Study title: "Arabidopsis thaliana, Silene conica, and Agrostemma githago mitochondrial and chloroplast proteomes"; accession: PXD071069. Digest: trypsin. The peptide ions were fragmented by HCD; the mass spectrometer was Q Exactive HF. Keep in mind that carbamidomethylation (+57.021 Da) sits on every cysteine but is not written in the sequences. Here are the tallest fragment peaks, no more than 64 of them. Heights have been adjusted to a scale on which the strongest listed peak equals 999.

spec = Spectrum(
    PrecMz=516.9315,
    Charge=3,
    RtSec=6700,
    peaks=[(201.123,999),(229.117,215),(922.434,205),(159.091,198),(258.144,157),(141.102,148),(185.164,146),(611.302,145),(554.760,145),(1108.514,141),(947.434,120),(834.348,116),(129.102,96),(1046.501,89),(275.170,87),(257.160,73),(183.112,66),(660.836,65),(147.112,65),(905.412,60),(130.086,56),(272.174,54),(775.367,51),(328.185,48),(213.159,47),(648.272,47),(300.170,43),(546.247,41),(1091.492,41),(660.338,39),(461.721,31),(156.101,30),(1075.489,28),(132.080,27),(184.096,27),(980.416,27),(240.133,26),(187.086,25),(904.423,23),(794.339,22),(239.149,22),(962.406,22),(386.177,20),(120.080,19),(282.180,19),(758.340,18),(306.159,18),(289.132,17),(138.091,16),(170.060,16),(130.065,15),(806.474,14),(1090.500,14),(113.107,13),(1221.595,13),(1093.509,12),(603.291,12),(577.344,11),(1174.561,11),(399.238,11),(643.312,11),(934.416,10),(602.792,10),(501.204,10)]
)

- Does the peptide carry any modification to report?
  No modifications to list.

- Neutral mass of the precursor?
  In daltons, 1547.773, from (m/z − 1.00728) × 3.

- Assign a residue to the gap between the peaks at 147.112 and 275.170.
  Observed difference: 128.058. Matching residue: glutamine (Q). Residue mass: 128.059.

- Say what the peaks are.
  147.112 = y1; 275.170 = y2; 138.091 = y2²⁺; 660.338 = y5; 775.367 = y6; 922.434 = y7; 461.721 = y7²⁺; 1108.514 = y8; 554.760 = y8²⁺; 1221.595 = y9; 611.302 = y9²⁺; 660.836 = y10²⁺; 229.117 = b2; 328.185 = b3; 129.102 = y1-H2O; 130.086 = y1-NH3; 257.160 = y2-H2O; 258.144 = y2-NH3; 187.086 = y3-NH3²⁺; 643.312 = y5-NH3; 758.340 = y6-NH3; 904.423 = y7-H2O; 905.412 = y7-NH3; 1090.500 = y8-H2O; 1091.492 = y8-NH3; 546.247 = y8-NH3²⁺; 602.792 = y9-NH3²⁺; 201.123 = a2; 185.164 = internal LV-CO; 213.159 = internal LV; 272.174 = internal LW-CO; 300.170 = internal LW; 386.177 = internal DRN; 399.238 = internal VLW; 501.204 = internal DRND; 120.080 = imm F; 159.091 = imm W; 603.291 = y9-NH3²⁺ iso1

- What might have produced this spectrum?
  DLVLWFDRNDQK
Estimated confidence: near certain, 99%

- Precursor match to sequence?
  The calculated m/z equals 516.9317; accordingly, the error equals -0.4 ppm.

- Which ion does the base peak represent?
  mz=201.123; ion=a2; description=the first 2 residues (DL), charge 1+, minus CO